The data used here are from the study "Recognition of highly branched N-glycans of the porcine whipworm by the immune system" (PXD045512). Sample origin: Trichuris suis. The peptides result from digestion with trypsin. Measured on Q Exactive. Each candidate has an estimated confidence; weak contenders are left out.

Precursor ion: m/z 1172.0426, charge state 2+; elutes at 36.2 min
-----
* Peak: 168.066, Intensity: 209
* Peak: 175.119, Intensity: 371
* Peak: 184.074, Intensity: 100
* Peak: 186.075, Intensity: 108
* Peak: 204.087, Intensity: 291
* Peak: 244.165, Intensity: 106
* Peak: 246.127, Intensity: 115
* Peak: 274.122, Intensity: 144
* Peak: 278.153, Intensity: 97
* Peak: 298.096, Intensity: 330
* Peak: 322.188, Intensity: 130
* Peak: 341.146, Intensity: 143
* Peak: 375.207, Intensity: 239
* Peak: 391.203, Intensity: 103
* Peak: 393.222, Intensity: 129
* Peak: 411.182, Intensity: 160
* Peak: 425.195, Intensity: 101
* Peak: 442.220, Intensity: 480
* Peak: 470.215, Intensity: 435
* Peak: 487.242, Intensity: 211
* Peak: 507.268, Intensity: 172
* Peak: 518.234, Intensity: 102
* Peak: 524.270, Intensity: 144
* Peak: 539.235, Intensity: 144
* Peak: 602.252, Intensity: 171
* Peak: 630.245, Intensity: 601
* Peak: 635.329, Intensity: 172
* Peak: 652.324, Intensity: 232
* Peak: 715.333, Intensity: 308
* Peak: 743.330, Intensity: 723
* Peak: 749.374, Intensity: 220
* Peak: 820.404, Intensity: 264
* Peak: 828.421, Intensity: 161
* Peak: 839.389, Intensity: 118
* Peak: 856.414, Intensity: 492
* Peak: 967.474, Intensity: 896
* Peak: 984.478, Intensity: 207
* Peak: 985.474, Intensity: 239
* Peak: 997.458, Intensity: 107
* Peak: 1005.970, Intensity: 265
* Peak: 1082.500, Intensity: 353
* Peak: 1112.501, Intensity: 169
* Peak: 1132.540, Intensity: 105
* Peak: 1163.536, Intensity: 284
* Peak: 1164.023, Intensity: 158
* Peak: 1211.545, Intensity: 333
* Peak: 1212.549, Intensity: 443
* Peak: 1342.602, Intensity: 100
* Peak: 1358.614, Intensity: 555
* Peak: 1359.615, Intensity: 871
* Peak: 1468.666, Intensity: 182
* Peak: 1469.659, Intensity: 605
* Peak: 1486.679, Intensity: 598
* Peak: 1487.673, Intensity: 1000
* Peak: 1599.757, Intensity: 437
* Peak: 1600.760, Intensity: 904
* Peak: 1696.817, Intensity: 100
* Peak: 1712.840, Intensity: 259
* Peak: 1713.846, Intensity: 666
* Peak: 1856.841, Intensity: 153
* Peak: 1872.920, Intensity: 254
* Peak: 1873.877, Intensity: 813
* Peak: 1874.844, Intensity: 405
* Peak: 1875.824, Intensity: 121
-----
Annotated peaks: 175.12: y1 +R, 322.19: y2 +F, 393.22: y3 +A, 507.27: y4 +N, 635.33: y5 +Q, 749.37: y6 +N, 820.40: y7 +A, 967.47: y8 +F, 1082.50: y9 +D, 1211.55: y10 +E, 1358.61: y11 +F, 1486.68: y12 +Q, 1599.76: y13 +I, 1712.84: y14 +L, 470.22: b4, 630.25: b5 +C(cam), 743.33: b6 +L, 856.41: b7 +I, 984.48: b8 +Q, 1468.67: y12-18, 839.39: b7-17, 442.22: a4, 602.25: a5, 715.33: a6, 828.42: a7, 246.13: C(cam)L-28 internal, 274.12: C(cam)L internal, 298.10: HC(cam) internal, 411.18: HC(cam)L internal, 985.47: b8 M+1, 1212.55: y10 M+1, 1359.62: y11 M+1, 1469.66: y12-18 M+1, 1487.67: y12 M+1, 1600.76: y13 M+1, 1713.85: y14 M+1
Proposed peptide: FGQHC(cam)LIQFEDFANQNAFR with an M+1 precursor
Certainty: probable, 90%
Alternative assignments: none in contention
Chemical formula: C105H148N30O30S; Intensity explained: 73%; Measured neutral mass: 2342.071 Da (M+1 peak); Order not fixed by the main ion series: F1-H4